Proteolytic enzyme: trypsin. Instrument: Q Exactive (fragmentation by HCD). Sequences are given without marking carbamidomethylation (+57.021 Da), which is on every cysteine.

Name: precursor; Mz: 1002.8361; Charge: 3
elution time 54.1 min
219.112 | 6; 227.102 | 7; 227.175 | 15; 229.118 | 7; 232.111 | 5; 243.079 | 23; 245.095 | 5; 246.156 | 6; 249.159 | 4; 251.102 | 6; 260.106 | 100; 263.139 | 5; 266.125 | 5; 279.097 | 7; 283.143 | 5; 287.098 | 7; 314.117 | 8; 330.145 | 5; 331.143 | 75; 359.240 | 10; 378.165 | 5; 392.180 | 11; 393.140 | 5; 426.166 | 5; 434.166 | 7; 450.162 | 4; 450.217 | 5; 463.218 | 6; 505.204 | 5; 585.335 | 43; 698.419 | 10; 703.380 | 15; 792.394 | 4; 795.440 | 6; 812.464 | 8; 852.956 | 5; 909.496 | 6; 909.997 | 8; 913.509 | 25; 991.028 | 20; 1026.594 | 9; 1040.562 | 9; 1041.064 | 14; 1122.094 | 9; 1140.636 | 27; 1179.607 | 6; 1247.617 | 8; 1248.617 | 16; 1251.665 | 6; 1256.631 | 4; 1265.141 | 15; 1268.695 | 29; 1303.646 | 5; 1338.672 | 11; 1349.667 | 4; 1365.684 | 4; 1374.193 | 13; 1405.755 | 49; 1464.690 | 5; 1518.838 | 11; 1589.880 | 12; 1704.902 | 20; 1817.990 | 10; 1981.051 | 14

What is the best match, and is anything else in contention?
MQAFGNDYVYIDAIHQNITNLPELAR 0.99

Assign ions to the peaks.
246.156 = y2, 359.240 = y3, 585.335 = y5, 698.419 = y6, 812.464 = y7, 913.509 = y8, 1026.594 = y9, 1140.636 = y10, 1268.695 = y11, 1405.755 = y12, 703.380 = y12^2+, 1518.838 = y13, 1589.880 = y14, 795.440 = y14^2+, 1704.902 = y15, 852.956 = y15^2+, 1817.990 = y16, 909.496 = y16^2+, 1981.051 = y17, 991.028 = y17^2+, 1040.562 = y18^2+, 1122.094 = y19^2+, 1179.607 = y20^2+, 1265.141 = y22^2+, 1338.672 = y23^2+, 1374.193 = y24^2+, 260.106 = b2, 331.143 = b3, 1251.665 = y11-17, 1256.631 = y22-17^2+, 1365.684 = y24-17^2+, 243.079 = b2-17, 314.117 = b3-17, 232.111 = a2, 219.112 = int. AF, 227.102 = int. PE, 229.118 = int. ID, 251.102 = int. DY-28, 263.139 = int. YV, 266.125 = int. HQ, 279.097 = int. DY, 287.098 = int. GND, 378.165 = int. DYV, 392.180 = int. YID, 393.140 = int. NDY, 434.166 = int. FGND, 450.162 = int. GNDY, 463.218 = int. YIDA, 909.997 = y16^2+ M+1, 1041.064 = y18^2+ M+1

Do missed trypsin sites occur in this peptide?
There are none.

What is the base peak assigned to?
For m/z 260.106, the assignment is b2: the first 2 residues (MQ), charge 1+.

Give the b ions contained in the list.
b2 and b3.